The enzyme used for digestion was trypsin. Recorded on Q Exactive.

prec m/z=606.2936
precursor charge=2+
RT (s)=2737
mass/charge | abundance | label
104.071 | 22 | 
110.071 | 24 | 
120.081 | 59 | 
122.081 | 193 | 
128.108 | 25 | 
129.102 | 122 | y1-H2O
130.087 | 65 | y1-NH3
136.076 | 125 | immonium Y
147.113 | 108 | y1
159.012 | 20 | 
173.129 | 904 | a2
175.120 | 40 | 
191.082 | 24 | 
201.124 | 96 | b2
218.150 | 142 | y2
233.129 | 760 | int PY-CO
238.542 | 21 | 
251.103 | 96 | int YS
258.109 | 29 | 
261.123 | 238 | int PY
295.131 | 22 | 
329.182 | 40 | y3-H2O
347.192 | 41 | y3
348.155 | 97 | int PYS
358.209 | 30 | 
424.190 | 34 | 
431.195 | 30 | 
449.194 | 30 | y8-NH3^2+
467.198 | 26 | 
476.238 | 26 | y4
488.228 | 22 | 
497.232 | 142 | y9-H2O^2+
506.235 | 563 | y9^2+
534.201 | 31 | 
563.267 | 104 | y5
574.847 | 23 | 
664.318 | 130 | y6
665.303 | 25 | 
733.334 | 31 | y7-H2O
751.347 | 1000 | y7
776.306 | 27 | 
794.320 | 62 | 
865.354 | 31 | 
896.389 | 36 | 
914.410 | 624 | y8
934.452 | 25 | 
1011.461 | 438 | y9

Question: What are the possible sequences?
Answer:
- SIPYSTSEEAK (prob. 99%)

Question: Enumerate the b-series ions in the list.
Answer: b2.